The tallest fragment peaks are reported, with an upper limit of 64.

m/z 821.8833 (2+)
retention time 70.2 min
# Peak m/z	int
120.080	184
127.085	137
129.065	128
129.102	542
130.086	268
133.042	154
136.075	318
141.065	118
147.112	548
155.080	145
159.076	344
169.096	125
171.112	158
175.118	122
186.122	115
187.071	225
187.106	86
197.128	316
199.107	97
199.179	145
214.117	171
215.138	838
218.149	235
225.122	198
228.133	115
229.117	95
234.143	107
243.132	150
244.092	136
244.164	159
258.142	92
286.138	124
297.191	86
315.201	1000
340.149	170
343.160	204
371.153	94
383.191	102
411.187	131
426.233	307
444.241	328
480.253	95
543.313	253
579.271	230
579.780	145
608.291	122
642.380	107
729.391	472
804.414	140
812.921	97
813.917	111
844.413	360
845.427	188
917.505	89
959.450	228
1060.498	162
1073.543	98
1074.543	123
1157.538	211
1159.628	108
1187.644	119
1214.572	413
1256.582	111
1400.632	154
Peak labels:
GP-CO internal	127.085
AG internal	129.065
y1-H2O	129.102
y1-NH3	130.086
y1	147.112
GP internal	155.080
DA-CO internal	159.076
PA internal	169.096
PT-CO internal	171.112
DA internal	187.071
PT internal	199.107
a2	215.138
y2	218.149
b2-H2O	225.122
ID internal	229.117
b2	243.132
DAG internal	244.092
y3-H2O	297.191
y3	315.201
b3-H2O	340.149
GPTN(deam) internal	371.153
b4-H2O	411.187
y4-H2O	426.233
y4	444.241
y5	543.313
y10^2	579.271
y6	729.391
y7	844.413
y8	959.450
y9	1060.498
y10	1157.538
y11	1214.572
y13	1400.632
Ranking:
  EIDAGPTN(deam)N(deam)WVEPAK: 99%
Modifications: deamidation on N8 and deamidation on N9; Formula: C72H107N17O27; Theoretical neutral mass: 1641.7522 Da; Bond coverage: 12 of 14; Neutral mass: 1641.752 Da; Order not fixed by the main ion series: E1-I2, D3-A4

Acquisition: The peptides result from digestion with trypsin. For these measurements the instrument was Q Exactive Plus and fragmentation was done by HCD.